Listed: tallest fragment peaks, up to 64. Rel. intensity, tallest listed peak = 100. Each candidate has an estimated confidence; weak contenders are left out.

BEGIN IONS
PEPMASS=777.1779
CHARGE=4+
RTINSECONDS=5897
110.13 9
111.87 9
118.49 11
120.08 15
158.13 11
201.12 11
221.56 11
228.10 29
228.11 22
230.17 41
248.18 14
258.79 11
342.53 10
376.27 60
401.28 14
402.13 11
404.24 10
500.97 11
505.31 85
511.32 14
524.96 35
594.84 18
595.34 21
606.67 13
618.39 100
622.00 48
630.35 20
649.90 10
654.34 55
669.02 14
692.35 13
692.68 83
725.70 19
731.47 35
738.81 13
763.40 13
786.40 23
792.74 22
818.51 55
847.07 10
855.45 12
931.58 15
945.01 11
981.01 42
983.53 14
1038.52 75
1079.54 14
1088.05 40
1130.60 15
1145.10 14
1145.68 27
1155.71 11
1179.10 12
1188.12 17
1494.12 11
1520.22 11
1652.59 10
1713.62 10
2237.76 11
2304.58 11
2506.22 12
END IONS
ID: (+229.16)-EK(+229.16)IETELRDIC(+57.02)N(+0.98)DVLSLLEK(+229.16) (strong, 90%)
Modifications: a TMT 6/10/11-plex tag on the N-terminus, a TMT 6/10/11-plex tag on K2, carbamidomethylation on C11, deamidation on N12 and a TMT 6/10/11-plex tag on K20
Theoretical neutral mass: 3104.7248 Da
Mass error: -13.6 ppm
Matched intensity: 61%
Bonds covered: 10 of 19
Observed mass: 3104.682 Da
Peak identities:
* 201.12 = int(LS)
* 230.17 = whole tag
* 376.27 = y1
* 505.31 = y2
* 524.96 = b9³⁺
* 594.84 = b6²⁺
* 595.34 = b6²⁺ isotope
* 618.39 = y3
* 654.34 = b12³⁺
* 692.68 = b13³⁺
* 725.70 = b14³⁺
* 731.47 = y4
* 763.40 = b15³⁺
* 818.51 = y5
* 931.58 = y6
* 981.01 = b12²⁺
* 1038.52 = b13²⁺
* 1079.54 = b14-NH3²⁺
* 1088.05 = b14²⁺
* 1145.68 = y8
* 1179.10 = b16-H2O²⁺
* 1188.12 = b16²⁺

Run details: The sample is from Mus musculus. Conditions of this sample: run type: fraction series; material: striatum; mixed conditions: vehicle + L-dopa and sitagliptin + L-dopa; fraction: fraction 11. Digestion: trypsin. Acquisition details: instrument Orbitrap Exploris 240, fragmentation HCD.